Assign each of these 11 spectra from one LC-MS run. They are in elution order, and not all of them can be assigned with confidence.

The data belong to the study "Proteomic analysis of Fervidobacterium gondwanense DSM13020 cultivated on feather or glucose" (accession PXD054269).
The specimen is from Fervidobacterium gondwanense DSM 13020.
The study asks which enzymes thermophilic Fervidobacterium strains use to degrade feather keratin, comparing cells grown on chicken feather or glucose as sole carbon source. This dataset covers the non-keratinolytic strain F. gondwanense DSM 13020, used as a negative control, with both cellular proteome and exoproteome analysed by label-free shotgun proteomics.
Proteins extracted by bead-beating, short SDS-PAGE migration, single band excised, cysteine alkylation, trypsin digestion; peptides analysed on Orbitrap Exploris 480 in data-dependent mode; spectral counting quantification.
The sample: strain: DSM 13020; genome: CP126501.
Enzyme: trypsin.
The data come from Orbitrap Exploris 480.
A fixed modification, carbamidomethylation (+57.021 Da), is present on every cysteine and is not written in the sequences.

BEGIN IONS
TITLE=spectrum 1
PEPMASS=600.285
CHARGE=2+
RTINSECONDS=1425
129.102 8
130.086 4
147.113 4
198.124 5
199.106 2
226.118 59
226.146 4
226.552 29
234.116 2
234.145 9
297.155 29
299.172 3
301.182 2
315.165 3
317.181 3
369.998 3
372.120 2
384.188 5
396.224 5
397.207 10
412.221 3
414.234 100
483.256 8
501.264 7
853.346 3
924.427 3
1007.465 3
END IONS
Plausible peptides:
1. KM(+15.99)DFDEAISK	high, 90%
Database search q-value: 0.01
Measured neutral mass: 1198.555 Da
What each peak is: y1-H2O at 129.102 | y1-NH3 at 130.086 | y1 at 147.113 | y2 at 234.145 | b7 at 853.346 | y8 at 924.427 | y9-CH4SO at 1007.465

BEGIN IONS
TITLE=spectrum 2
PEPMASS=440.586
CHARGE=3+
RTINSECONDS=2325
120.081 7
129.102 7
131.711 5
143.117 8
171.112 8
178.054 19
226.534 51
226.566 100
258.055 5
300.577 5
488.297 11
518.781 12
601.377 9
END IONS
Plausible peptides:
1. IGIASNYLGAGRK	high, 90%
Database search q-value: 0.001
Measured neutral mass: 1318.736 Da
What each peak is: y1-H2O at 129.102 | a2 at 143.117 | b2 at 171.112 | y5 at 488.297 | y10++ at 518.781 | y6 at 601.377

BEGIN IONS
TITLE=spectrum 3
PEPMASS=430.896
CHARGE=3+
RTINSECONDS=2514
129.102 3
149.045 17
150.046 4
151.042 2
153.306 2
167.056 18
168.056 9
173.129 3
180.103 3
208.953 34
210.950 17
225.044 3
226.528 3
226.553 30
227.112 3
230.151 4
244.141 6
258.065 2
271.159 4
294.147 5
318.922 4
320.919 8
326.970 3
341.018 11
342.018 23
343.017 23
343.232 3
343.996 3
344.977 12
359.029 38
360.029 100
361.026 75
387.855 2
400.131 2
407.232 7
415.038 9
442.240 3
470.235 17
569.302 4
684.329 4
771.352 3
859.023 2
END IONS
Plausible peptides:
1. SRPEVDSLIM(+15.99)K	high, 90%
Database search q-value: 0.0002
Measured neutral mass: 1289.666 Da
What each peak is: y1-H2O at 129.102 | b2-NH3 at 227.112 | y2-CH4SO at 230.151 | b2 at 244.141 | y2 at 294.147 | y3-CH4SO at 343.232 | y3 at 407.232 | a4 at 442.240 | b4 at 470.235 | b5 at 569.302 | b6 at 684.329 | b7 at 771.352

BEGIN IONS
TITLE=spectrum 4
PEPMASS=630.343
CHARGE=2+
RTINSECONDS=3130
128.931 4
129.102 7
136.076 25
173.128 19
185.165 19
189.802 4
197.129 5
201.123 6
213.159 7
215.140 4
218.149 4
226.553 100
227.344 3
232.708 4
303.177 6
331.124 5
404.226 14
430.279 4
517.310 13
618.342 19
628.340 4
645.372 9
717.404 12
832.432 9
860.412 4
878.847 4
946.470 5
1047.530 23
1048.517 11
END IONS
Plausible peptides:
1. VLTNDVGMGVVR	very high, 99%
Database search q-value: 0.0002
Measured neutral mass: 1258.671 Da
What each peak is: a2 at 185.165 | b2 at 213.159 | int TND at 331.124 | y4 at 430.279 | y6 at 618.342 | y7 at 717.404 | y8 at 832.432 | y9 at 946.470 | y10 at 1047.530

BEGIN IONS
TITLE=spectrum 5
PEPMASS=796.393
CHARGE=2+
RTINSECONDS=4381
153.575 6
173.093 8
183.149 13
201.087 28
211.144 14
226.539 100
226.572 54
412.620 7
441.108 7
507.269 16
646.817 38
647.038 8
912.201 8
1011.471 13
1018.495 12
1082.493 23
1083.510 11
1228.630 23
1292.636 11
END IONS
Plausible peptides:
1. AEVPLAEM(+15.99)LDFQGR	high, 90%
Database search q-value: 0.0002
Measured neutral mass: 1590.771 Da
What each peak is: a2 at 173.093 | b2 at 201.087 | y4 at 507.269 | y11++ at 646.817 | y8 at 1011.471 | y9-CH4SO at 1018.495 | y9 at 1082.493 | y11-CH4SO at 1228.630 | y11 at 1292.636

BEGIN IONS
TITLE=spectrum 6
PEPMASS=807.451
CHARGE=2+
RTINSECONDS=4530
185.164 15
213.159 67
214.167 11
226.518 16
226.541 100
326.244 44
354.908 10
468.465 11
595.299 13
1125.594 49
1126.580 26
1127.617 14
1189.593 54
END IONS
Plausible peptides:
1. VLLVPTNEELM(+15.99)IAR	low, 60%
Measured neutral mass: 1612.887 Da
What each peak is: a2 at 185.164 | b2 at 213.159 | b3 at 326.244 | y10++ at 595.299 | y10-CH4SO at 1125.594 | y10 at 1189.593

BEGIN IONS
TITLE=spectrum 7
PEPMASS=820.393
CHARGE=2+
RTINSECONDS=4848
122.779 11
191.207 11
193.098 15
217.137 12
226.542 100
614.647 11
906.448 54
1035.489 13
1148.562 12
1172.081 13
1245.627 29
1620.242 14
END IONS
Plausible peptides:
1. GYSSPLEPMLFENR	high, 90%
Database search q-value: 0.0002
Measured neutral mass: 1638.771 Da
What each peak is: a2 at 193.098 | y7 at 906.448 | y8 at 1035.489 | y9 at 1148.562 | y10 at 1245.627

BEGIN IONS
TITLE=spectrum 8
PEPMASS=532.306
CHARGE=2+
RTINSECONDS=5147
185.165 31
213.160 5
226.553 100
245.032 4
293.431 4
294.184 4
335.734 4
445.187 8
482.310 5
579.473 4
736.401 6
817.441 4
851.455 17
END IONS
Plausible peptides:
1. IVDLDTLFK	high, 90%
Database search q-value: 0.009
Measured neutral mass: 1062.597 Da
What each peak is: a2 at 185.165 | b2 at 213.160 | y2 at 294.184 | y7 at 851.455

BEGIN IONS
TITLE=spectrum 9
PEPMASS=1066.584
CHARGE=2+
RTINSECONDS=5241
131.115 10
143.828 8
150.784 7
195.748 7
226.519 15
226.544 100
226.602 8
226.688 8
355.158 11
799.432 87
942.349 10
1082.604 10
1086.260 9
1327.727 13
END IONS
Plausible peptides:
1. VSAILGTYSSALGIPGAEIANK	low, 60%
Measured neutral mass: 2131.153 Da
What each peak is: y8 at 799.432 | y11 at 1082.604 | y14 at 1327.727

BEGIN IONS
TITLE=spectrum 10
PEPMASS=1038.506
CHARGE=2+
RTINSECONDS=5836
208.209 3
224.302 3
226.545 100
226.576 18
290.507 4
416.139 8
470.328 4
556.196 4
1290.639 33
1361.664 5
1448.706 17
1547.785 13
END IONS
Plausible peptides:
1. DGNEIVSAPVWFEAESGIR	high, 90%
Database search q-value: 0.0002
Measured neutral mass: 2074.997 Da
What each peak is: b4 at 416.139 | y11 at 1290.639 | y12 at 1361.664 | y13 at 1448.706 | y14 at 1547.785

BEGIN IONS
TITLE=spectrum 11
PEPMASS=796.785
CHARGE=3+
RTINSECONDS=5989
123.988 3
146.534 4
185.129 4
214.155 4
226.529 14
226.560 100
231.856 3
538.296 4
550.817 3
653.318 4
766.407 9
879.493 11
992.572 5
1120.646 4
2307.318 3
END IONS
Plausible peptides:
1. LALLDKELSDAVQIIIDIYSR	high, 90%
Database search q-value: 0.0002
Measured neutral mass: 2387.333 Da
What each peak is: b2 at 185.129 | y4 at 538.296 | y5 at 653.318 | y6 at 766.407 | y7 at 879.493 | y8 at 992.572 | y9 at 1120.646